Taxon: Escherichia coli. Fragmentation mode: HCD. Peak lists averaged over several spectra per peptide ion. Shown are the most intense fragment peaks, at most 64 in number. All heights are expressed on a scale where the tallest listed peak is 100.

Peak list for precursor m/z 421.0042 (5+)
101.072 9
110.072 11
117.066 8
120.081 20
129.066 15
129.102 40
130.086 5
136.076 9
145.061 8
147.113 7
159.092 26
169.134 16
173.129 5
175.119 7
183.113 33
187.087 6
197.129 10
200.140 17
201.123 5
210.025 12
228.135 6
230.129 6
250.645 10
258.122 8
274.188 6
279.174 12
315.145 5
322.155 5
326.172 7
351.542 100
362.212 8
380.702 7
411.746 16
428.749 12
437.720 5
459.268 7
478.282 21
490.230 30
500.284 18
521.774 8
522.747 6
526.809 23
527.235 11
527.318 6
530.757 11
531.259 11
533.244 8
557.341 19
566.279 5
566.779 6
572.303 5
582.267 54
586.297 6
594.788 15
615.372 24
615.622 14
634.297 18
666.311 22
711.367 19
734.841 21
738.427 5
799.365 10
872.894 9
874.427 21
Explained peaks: 582.267 y13^3 | 183.113 b2-H2O | 490.230 y11^3 | 666.311 y10^2 | 734.841 y11^2 | 120.081 imm F | 634.297 y15^3 | 110.072 imm H | 799.365 y12^2 | 872.894 y13^2 | 136.076 imm Y | 521.774 y8^2 | 533.244 y12^3 | 175.119 y1 | 586.297 y9^2 | 173.129 a2 | 201.123 b2
Match: ISGVFEHC(+57.02)ESRKEFYGR [very high, 99%]
Matched intensity: 30%